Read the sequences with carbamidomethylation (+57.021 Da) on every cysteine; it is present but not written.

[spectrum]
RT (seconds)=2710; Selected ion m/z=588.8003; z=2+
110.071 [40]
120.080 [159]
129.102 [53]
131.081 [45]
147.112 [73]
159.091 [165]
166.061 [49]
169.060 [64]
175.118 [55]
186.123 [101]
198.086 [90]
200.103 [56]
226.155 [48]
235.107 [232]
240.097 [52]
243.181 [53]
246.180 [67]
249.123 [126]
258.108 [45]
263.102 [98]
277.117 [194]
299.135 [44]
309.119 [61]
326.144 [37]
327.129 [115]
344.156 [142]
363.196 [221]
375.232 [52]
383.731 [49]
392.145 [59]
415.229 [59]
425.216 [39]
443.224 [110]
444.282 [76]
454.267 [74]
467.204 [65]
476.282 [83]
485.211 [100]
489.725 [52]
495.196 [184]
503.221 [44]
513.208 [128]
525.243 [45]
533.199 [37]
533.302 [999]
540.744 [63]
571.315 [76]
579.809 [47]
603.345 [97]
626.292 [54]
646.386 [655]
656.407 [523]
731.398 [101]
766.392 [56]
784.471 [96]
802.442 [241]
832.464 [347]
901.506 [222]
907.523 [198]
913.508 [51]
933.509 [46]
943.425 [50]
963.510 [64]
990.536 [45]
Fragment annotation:
175.118: y1 +R
363.196: y3 +ST
476.282: y4 +I
533.302: y5 +G
646.386: y6 +L
832.464: y7 +W
933.509: y8 +T
990.536: y9 +G
169.060: b2-H2O
327.129: b4-H2O
513.208: b5-H2O
626.292: b6-H2O
159.091: imm(W)
Sequences that fit:
1. EGGTWLGISTR: almost certain, 99%
Molecular formula: C51H81N15O17
Error: -6.3 ppm
Protein: Transport and Golgi organization protein 2 homolog (TANGO2, Q6ICL3)
Protein positions: 57-67
Taxon: Homo sapiens
Measured neutral mass: 1175.586 Da
Probably mixed in: FEVAQVESLR, charge 2, m/z 589.31; its peaks: b2 277.117, y3 375.232, y5 603.345, y6 731.398, y7 802.442, y8 901.506

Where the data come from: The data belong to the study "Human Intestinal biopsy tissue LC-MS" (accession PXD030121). Origin (species): Homo sapiens. The proteins had been digested by trypsin. The measurements used Orbitrap Exploris 480 as the mass spectrometer and HCD for fragmentation.